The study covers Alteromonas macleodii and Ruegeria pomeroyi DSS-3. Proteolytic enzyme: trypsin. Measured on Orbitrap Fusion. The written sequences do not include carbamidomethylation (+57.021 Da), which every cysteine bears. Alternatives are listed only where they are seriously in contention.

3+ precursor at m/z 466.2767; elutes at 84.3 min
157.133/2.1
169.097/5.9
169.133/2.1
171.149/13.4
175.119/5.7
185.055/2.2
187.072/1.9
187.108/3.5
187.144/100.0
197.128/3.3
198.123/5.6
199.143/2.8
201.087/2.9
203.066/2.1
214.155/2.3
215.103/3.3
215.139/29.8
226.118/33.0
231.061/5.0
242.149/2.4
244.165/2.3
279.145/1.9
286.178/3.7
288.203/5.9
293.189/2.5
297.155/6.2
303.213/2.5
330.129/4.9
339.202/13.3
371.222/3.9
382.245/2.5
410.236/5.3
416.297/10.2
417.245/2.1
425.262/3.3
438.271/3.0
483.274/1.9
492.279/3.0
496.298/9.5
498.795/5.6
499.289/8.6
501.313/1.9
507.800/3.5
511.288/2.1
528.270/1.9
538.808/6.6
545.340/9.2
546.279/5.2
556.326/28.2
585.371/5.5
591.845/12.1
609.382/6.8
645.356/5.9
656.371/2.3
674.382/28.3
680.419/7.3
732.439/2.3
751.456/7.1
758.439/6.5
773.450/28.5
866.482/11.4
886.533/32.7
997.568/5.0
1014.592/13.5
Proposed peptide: TLAPQLVEELRK - secure
PTMs: none; Molecular formula: C62H109N17O19; Theoretical neutral mass: 1395.8086 Da; Share of listed intensity explained: 73%; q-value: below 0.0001; Source protein: Methylmalonyl-CoA mutase (SPO1105, Q5LUE9); Position in protein: 644-655; Taxon: Ruegeria pomeroyi; Measured neutral mass: 1395.808 Da; Order not shown by the fragments: T1-L2, R11-K12
What each peak is:
157.133/2.1 ?
169.097/5.9 int AP
169.133/2.1 ?
171.149/13.4 ?
175.119/5.7 ?
185.055/2.2 ?
187.072/1.9 ?
187.108/3.5 ?
187.144/100.0 a2
197.128/3.3 b2-18
198.123/5.6 int PQ-28
199.143/2.8 ?
201.087/2.9 ?
203.066/2.1 ?
214.155/2.3 int QL-28
215.103/3.3 ?
215.139/29.8 b2
226.118/33.0 int PQ
231.061/5.0 ?
242.149/2.4 int QL
244.165/2.3 ?
279.145/1.9 ?
286.178/3.7 b3
288.203/5.9 ?
293.189/2.5 ?
297.155/6.2 int APQ
303.213/2.5 y2
330.129/4.9 ?
339.202/13.3 int PQL
371.222/3.9 y9^3
382.245/2.5 ?
410.236/5.3 int LAPQ
416.297/10.2 y3
417.245/2.1 ?
425.262/3.3 ?
438.271/3.0 int PQLV
483.274/1.9 ?
492.279/3.0 ?
496.298/9.5 ?
498.795/5.6 y8-18^2
499.289/8.6 y8-17^2
501.313/1.9 ?
507.800/3.5 y8^2
511.288/2.1 b5
528.270/1.9 ?
538.808/6.6 ?
545.340/9.2 y4
546.279/5.2 ?
556.326/28.2 y9^2
585.371/5.5 ?
591.845/12.1 y10^2
609.382/6.8 ?
645.356/5.9 ?
656.371/2.3 y5-18
674.382/28.3 y5
680.419/7.3 ?
732.439/2.3 ?
751.456/7.1 ?
758.439/6.5 ?
773.450/28.5 y6
866.482/11.4 ?
886.533/32.7 y7
997.568/5.0 y8-17
1014.592/13.5 y8
Probable co-eluting peptide: VVDDVDAAIAHIR (3+), giving y1 = 175.12; b2 = 199.14; y2 = 288.20; y3 = 425.26; y4 = 496.30; y5 = 609.38; y6 = 680.42; y7 = 751.46; y8 = 866.48